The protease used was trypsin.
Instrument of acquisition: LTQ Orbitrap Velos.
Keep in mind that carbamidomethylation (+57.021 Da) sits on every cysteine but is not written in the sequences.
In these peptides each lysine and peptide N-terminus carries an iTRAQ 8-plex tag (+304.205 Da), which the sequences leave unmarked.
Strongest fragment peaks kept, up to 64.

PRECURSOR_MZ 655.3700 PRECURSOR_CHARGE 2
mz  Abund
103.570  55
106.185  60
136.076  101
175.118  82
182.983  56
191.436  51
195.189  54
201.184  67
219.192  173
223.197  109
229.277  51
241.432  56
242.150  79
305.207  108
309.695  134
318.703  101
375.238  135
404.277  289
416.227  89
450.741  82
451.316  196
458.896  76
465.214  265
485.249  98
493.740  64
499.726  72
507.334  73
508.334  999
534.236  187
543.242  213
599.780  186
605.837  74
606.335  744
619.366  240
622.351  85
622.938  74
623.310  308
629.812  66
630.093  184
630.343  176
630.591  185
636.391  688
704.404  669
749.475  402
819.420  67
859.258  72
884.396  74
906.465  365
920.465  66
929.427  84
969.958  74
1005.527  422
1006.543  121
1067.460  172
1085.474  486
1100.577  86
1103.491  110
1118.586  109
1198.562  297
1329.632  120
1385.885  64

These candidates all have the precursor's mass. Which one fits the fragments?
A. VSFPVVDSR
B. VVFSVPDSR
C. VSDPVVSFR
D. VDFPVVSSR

VSDPVVSFR (C).

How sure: 0.90
Fragment matches:
  175.118 y1
  704.404 y6
  819.420 y7
  906.465 y8
  404.277 b1
  606.335 b3